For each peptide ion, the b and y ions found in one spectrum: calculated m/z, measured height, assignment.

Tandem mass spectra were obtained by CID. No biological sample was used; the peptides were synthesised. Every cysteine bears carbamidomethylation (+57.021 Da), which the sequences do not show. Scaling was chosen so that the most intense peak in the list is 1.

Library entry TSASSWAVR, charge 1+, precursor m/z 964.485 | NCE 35
[
[274.187,0.09] y2
[345.224,0.43] y3
[347.156,0.09] b4
[434.188,0.07] b5
[531.304,1.00] y4
[618.336,0.61] y5
[620.267,0.39] b6
[691.305,0.38] b7
[705.368,0.41] y6
[776.405,0.62] y7
[790.373,0.22] b8
[863.437,0.61] y8
]

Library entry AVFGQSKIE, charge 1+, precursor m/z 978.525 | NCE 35
[
[389.239,0.03] y3
[476.271,0.04] y4
[503.261,0.06] b5
[590.293,0.10] b6
[661.352,0.11] y6
[718.388,0.20] b7
[808.420,0.16] y7
[831.472,1.00] b8
[907.488,0.01] y8
]

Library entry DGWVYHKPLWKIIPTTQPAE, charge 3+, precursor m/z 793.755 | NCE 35
[
[316.150,0.13] y3
[705.870,0.02] b11 2+
[743.357,0.10] y7
[762.411,0.02] b12 2+
[818.954,0.22] b13 2+
[867.480,0.01] b14 2+
[918.004,0.02] b15 2+
[961.530,0.02] y16 2+
[968.528,0.05] b16 2+
[969.525,0.02] y9
[1011.065,0.02] y17 2+
[1032.557,1.00] b17 2+
[1116.602,0.04] b19 2+
]

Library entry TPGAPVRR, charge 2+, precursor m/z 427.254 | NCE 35
[
[175.119,0.48] y1
[199.108,0.09] b2
[256.129,0.16] b3
[264.174,0.15] y4 2+
[299.693,0.22] y5 2+
[327.166,0.31] b4
[328.204,1.00] y6 2+
[331.220,0.08] y2
[340.198,0.02] b7 2+
[376.730,0.68] y7 2+
[523.287,0.06] b6
[527.341,0.68] y4
[598.378,0.10] y5
[655.400,0.16] y6
[679.389,0.30] b7
]

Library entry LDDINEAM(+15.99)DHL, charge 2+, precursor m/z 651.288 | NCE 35
[
[229.118,0.09] b2
[269.161,0.03] y2
[344.145,0.38] b3
[366.155,0.01] y6 2+
[384.188,0.04] y3
[423.177,0.04] y7 2+
[457.229,0.12] b4
[479.719,0.02] y8 2+
[531.223,0.22] y4
[537.232,0.09] y9 2+
[571.272,0.13] b5
[585.740,0.24] b10 2+
[594.745,0.13] y10 2+
[602.260,0.49] y5
[700.315,0.11] b6
[731.303,0.31] y6
[771.352,0.05] b7
[845.346,1.00] y7
[918.387,0.03] b8
[958.430,0.13] y8
[1033.414,0.01] b9
[1073.457,0.27] y9
[1188.484,0.05] y10
]

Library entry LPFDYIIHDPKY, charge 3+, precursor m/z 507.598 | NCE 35
[
[182.081,0.02] y1
[211.144,0.03] b2
[310.176,0.01] y2
[330.161,0.03] y5 2+
[407.229,0.65] y3
[473.239,0.02] b4
[500.269,0.02] b8 2+
[522.256,0.02] y4
[524.777,0.03] y8 2+
[557.782,1.00] b9 2+
[582.290,0.04] y9 2+
[636.303,0.02] b5
[655.824,0.37] y10 2+
[659.315,0.04] y5
[670.356,0.10] b11 2+
[704.351,0.40] y11 2+
[749.387,0.05] b6
[772.399,0.01] y6
[862.471,0.02] b7
[1114.557,0.01] b9
]

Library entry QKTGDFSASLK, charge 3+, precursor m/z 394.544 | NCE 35
[
[253.153,0.12] y5 2+
[257.161,0.17] b2
[265.632,0.08] b5 2+
[326.687,0.17] y6 2+
[339.166,0.12] b6 2+
[347.229,0.25] y3
[382.682,1.00] b7 2+
[418.266,0.50] y4
[463.235,0.04] y9 2+
[505.298,0.46] y5
[527.282,0.08] y10 2+
[652.366,0.12] y6
]

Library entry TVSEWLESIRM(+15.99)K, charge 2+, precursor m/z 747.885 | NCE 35
[
[450.249,0.04] y3
[539.789,0.02] y8 2+
[563.333,0.03] y4
[601.314,0.01] b10 2+
[603.277,0.01] b5
[604.311,0.02] y9 2+
[647.827,0.15] y10 2+
[650.365,0.07] y5
[697.361,0.01] y11 2+
[716.361,1.00] b6
[779.408,0.08] y6
[845.404,0.01] b7
[892.492,0.07] y7
[1078.571,0.03] y8
[1201.621,0.03] b10
[1294.646,0.03] y10
]

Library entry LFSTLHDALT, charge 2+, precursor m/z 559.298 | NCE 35
[
[233.150,0.26] y2
[261.160,0.17] b2
[348.192,0.04] b3
[419.214,0.01] y4
[429.222,0.03] y8 2+
[443.227,0.08] b8 2+
[449.239,0.04] b4
[499.769,0.91] b9 2+
[502.756,0.03] y9 2+
[669.357,0.04] y6
[699.382,0.07] b6
[770.404,0.07] y7
[814.409,0.03] b7
[857.436,0.67] y8
[885.446,0.48] b8
[998.531,1.00] b9
[1004.505,0.03] y9
]

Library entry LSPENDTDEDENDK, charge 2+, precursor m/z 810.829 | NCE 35
[
[505.225,0.02] y4
[620.252,0.01] y5
[656.289,0.01] b6
[710.771,1.00] y12 2+
[749.295,0.03] y6
[754.287,0.05] y13 2+
[757.336,0.03] b7
[864.322,0.03] y7
[965.369,0.04] y8
[1080.396,0.02] y9
[1116.433,0.01] b10
[1194.439,0.03] y10
[1420.535,0.02] y12
]

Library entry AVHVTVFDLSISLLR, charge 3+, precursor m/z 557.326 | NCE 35
[
[175.119,0.05] y1
[201.147,0.05] y3 2+
[244.663,0.01] y4 2+
[288.203,0.27] y2
[301.205,0.08] y5 2+
[344.721,0.11] y6 2+
[377.716,0.02] b7 2+
[401.287,0.39] y3
[407.240,0.02] b4
[435.229,0.05] b8 2+
[458.777,0.04] y8 2+
[488.319,1.00] y4
[491.771,0.57] b9 2+
[508.288,0.02] b5
[532.311,0.09] y9 2+
[535.287,0.31] b10 2+
[591.830,0.11] b11 2+
[601.403,0.36] y5
[607.356,0.03] b6
[632.369,0.01] y11 2+
[635.346,0.43] b12 2+
[681.903,0.02] y12 2+
[688.435,0.36] y6
[691.888,0.12] b13 2+
[748.430,0.15] b14 2+
[750.433,0.02] y13 2+
[754.425,0.04] b7
[801.519,0.01] y7
[869.452,0.15] b8
[916.546,0.02] y8
[982.536,0.08] b9
[1069.568,0.07] b10
]

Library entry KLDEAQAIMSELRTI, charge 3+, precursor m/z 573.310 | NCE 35
[
[233.150,0.12] y2
[343.179,0.02] b6 2+
[359.708,0.06] y6 2+
[378.698,0.07] b7 2+
[389.251,0.13] y3
[425.229,0.12] y7 2+
[435.240,0.16] b8 2+
[481.771,0.03] y8 2+
[486.256,0.04] b4
[500.760,0.25] b9 2+
[502.335,0.43] y4
[517.289,0.03] y9 2+
[544.276,0.19] b10 2+
[557.293,0.08] b5
[608.798,0.20] b11 2+
[616.837,0.01] y11 2+
[631.377,0.12] y5
[665.340,0.13] b12 2+
[685.352,0.04] b6
[718.409,0.26] y6
[738.872,0.01] y13 2+
[743.390,1.00] b13 2+
[756.389,0.20] b7
[793.914,0.58] b14 2+
[795.414,0.12] y14 2+
[849.450,0.19] y7
[869.473,0.21] b8
[1000.513,0.05] b9
]

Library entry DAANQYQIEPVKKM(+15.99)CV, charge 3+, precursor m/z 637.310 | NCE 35
[
[187.071,0.04] b2
[258.108,0.06] b3
[372.151,0.04] b4
[439.235,0.09] y7 2+
[500.210,0.07] b5
[503.757,0.13] y8 2+
[553.247,0.01] y4
[560.299,0.11] y9 2+
[624.328,0.16] y10 2+
[663.273,0.02] b6
[705.860,0.68] y11 2+
[769.889,0.37] y12 2+
[791.332,0.01] b7
[826.910,1.00] y13 2+
[862.429,0.84] y14 2+
[877.463,0.02] y7
[904.416,0.18] b8
]

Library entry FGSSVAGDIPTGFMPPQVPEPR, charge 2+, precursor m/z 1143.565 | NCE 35
[
[498.267,0.11] y4
[597.336,0.05] y5
[606.288,0.01] b7
[721.315,0.03] b8
[726.869,0.01] y13 2+
[783.411,0.02] y14 2+
[822.447,0.06] y7
[834.399,0.11] b9
[840.924,0.02] y15 2+
[904.954,0.03] y17 2+
[919.500,0.87] y8
[931.452,0.01] b10
[954.488,0.03] y18 2+
[998.004,0.02] y19 2+
[1032.500,0.03] b11
[1041.520,0.02] y20 2+
[1050.540,0.24] y9
[1089.521,0.07] b12
[1197.609,0.03] y10
[1236.589,0.08] b13
[1254.630,0.08] y11
[1355.678,0.03] y12
[1367.630,0.28] b14
[1452.730,1.00] y13
[1464.683,0.02] b15
[1565.814,0.09] y14
[1680.841,0.02] y15
[1689.794,0.02] b17
[1737.863,0.05] y16
[1788.863,0.13] b18
[1808.900,0.04] y17
]